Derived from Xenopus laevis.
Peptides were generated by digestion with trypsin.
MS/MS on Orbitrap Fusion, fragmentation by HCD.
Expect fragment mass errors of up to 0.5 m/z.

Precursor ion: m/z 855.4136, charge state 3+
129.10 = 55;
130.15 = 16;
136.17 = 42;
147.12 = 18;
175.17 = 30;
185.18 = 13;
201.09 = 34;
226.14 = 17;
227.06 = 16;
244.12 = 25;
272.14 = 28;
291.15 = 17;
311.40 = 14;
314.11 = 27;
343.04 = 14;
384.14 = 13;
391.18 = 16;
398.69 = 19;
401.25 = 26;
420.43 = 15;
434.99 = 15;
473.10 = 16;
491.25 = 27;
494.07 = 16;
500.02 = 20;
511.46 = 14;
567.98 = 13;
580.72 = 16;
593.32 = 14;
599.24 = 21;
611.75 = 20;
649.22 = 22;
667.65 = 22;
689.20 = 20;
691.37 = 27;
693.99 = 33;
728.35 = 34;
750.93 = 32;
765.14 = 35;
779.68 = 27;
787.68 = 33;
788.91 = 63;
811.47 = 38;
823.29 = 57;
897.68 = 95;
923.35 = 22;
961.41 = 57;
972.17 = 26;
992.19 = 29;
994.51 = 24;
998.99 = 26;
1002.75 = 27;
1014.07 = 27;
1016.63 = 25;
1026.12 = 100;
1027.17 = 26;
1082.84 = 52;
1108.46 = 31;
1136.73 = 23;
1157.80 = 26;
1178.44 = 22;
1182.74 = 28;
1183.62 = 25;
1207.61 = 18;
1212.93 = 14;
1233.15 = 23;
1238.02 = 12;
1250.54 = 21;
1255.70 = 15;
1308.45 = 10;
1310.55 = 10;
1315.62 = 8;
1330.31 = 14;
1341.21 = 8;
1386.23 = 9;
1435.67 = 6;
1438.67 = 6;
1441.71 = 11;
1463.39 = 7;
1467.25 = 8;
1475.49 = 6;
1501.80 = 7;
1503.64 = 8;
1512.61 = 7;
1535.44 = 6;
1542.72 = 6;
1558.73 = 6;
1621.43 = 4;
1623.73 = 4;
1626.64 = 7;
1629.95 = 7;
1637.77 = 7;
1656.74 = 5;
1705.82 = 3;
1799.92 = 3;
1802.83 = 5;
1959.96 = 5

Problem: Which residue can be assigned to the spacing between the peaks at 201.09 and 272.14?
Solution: For a gap of 71.05, the match is alanine (A), with residue mass 71.04.

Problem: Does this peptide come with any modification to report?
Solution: None to report.

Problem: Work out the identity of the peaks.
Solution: 175.17 = y1+ +R; 1136.73 = y10+; 693.99 = y12++ +YS; 1501.80 = y13+ +D; 897.68 = y15++ +EY; 961.41 = y16++ +K; 1026.12 = y17++ +E; 1082.84 = y18++ +I; 765.14 = y19+++ +E; 1182.74 = y20++ +A; 201.09 = b2+ +SL; 272.14 = b3+ +A; 401.25 = b4+ +E; 1178.44 = b10+; 1558.73 = b13-NH3+; 244.12 = a3+; 136.17 = imm. Y

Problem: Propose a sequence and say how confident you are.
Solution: SLAEIEKEYDYSFRTEQSAAAR, probability 0.99